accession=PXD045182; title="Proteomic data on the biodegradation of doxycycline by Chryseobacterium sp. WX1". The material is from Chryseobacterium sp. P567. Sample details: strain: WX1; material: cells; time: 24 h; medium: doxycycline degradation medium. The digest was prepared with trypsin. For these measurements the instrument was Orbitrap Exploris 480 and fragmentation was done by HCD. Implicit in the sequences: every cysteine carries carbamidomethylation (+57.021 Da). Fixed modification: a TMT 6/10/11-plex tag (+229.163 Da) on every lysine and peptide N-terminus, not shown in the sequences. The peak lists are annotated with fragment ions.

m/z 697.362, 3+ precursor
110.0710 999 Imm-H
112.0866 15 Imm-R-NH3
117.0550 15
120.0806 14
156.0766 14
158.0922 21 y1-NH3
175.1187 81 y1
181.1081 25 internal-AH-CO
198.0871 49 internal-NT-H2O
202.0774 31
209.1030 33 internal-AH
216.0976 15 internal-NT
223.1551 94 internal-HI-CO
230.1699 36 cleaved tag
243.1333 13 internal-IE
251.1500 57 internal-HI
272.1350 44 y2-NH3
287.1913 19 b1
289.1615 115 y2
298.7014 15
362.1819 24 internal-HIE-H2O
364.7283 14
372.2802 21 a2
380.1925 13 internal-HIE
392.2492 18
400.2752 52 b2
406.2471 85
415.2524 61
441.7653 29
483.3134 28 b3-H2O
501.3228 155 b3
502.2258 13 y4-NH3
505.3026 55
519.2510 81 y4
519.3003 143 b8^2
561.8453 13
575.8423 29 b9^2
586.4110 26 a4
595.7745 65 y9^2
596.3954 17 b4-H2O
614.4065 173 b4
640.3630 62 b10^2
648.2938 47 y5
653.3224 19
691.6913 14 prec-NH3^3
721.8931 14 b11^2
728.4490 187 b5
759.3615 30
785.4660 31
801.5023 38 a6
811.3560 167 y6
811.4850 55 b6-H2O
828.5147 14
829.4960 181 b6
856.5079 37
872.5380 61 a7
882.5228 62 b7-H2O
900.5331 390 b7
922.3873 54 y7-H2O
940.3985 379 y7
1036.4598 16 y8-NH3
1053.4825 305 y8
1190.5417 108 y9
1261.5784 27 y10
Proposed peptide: GITINTAHIEYETENR
Chance of being right: 99%
Mods: only the fixed ones | Backbone bonds with an ion: 14 of 15 | From protein: Elongation factor Tu (tuf, A0A0N0ZV85) | Position in protein: 60-75 | Order taken from the database: T13-E14